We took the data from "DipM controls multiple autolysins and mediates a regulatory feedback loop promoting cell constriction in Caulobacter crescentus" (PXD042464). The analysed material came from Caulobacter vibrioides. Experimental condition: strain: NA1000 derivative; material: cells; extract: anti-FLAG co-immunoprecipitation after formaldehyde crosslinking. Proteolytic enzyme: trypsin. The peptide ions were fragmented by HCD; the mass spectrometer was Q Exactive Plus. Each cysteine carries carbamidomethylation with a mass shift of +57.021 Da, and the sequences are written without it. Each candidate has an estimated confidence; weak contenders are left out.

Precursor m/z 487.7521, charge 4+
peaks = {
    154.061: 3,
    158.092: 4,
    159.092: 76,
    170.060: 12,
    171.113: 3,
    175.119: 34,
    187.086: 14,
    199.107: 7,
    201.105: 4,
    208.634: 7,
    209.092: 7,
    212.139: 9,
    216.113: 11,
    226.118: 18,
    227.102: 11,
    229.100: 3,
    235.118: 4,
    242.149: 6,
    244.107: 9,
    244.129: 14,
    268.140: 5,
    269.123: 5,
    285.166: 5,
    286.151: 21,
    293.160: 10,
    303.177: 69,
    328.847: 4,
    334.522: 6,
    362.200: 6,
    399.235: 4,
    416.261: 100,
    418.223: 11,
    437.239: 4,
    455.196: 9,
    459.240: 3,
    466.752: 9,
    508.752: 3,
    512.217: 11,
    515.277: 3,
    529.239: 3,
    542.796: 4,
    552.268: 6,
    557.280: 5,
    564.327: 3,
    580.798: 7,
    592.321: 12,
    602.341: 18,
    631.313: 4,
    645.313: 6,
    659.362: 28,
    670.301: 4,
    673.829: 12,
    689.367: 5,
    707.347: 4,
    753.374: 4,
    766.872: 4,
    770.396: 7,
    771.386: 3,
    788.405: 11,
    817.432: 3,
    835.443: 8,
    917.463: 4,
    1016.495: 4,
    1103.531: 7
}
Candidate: KDPTKQHPPMEGWIQR (very strong)
Calculated monoisotopic mass: 1946.9785 Da | Mass error: +0.4 ppm | Explained intensity: 83% | Bond coverage: 10 of 15 | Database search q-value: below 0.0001 | From protein: M28-family zinc peptidase (CCNA_03205, A0A0H3CE84)
Interpreted peaks: 175.119 [y1]; 303.177 [y2]; 416.261 [y3]; 208.634 [y3^2+]; 602.341 [y4]; 659.362 [y5]; 788.405 [y6]; 1016.495 [y8]; 508.752 [y8^2+]; 557.280 [y9^2+]; 244.129 [b2]; 835.443 [b7]; 418.223 [b7^2+]; 466.752 [b8^2+]; 515.277 [b9^2+]; 580.798 [b10^2+]; 645.313 [b11^2+]; 673.829 [b12^2+]; 766.872 [b13^2+]; 158.092 [y1-17]; 285.166 [y2-18]; 286.151 [y2-17]; 399.235 [y3-17]; 293.160 [y4-17^2+]; 770.396 [y6-18]; 771.386 [y6-17]; 226.118 [b2-18]; 227.102 [b2-17]; 817.432 [b7-18]; 171.113 [int. PT-28]; 199.107 [int. PT]; 201.105 [int. PM-28]; 216.113 [int. GW-28]; 229.100 [int. PM]; 235.118 [int. HP]; 242.149 [int. IQ]; 244.107 [int. GW]; 455.196 [int. PPME]; 512.217 [int. PPMEG]; 592.321 [int. PTKQH]; 159.092 [imm(W)]